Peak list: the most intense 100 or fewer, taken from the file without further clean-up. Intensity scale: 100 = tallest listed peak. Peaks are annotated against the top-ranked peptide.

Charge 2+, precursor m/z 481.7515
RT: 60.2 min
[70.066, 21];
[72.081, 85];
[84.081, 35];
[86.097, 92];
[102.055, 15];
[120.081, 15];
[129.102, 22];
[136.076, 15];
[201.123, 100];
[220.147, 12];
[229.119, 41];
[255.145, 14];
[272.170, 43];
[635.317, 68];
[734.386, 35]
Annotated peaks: y2 +PR at 272.170; y5 +SFE at 635.317; y6 +V at 734.386; b2 +DL at 229.119; y2-NH3 at 255.145; a2 at 201.123; imm. P at 70.066; imm. V at 72.081; imm. L/I at 86.097; imm. E at 102.055; imm. F at 120.081
Likeliest peptide: DLVSFEPR
Confidence: 90%
Mods: none; Precursor error: +1.6 ppm; Explained intensity: 86%; Bond coverage: 3 of 7; Protein's organism: Streptococcus mutans; Order not fixed by the main ion series: D1-L2, S4-E6, P7-R8

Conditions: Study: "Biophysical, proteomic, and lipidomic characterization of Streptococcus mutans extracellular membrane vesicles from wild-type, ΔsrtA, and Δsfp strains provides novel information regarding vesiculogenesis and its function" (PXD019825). This sample is of Streptococcus mutans serotype C origin. Recorded for this sample: material: cytoplasmic membrane; medium: Terleckyj defined medium; genotype: sfp deletion. Peptides were produced with trypsin as the protease. Analysis was carried out on Q Exactive HF.